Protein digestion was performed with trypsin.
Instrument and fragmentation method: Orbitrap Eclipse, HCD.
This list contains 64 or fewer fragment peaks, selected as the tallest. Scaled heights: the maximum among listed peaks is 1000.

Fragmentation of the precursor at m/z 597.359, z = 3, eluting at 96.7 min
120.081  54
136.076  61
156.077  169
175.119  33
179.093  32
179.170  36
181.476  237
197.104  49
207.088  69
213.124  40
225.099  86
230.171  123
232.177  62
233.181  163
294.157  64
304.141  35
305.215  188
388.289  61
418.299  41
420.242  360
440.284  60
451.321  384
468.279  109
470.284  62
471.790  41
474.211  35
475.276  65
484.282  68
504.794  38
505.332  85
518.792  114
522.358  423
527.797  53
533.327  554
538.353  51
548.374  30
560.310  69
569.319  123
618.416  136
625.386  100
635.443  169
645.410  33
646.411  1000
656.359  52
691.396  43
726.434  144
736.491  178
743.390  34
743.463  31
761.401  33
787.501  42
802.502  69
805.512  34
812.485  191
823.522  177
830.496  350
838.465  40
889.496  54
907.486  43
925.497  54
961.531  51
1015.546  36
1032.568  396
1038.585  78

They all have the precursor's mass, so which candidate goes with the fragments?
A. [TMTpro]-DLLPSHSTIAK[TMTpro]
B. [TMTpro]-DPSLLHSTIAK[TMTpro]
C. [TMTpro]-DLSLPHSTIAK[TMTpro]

A

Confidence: 99%
Annotation: 197.104 = int SH-CO, 207.088 = int SH-H2O, 225.099 = int SH, 305.215 = whole tag, 420.242 = b1, 451.321 = y1, 471.790 = y6-H2O^2, 475.276 = b6-H2O^2, 484.282 = b6^2, 505.332 = a2, 518.792 = b7-H2O^2, 522.358 = y2, 527.797 = b7^2, 533.327 = b2, 569.319 = b8-H2O^2, 618.416 = a3, 635.443 = y3, 646.411 = b3, 736.491 = y4, 743.463 = b4, 802.502 = a5, 805.512 = y5-H2O, 812.485 = b5-H2O, 823.522 = y5, 830.496 = b5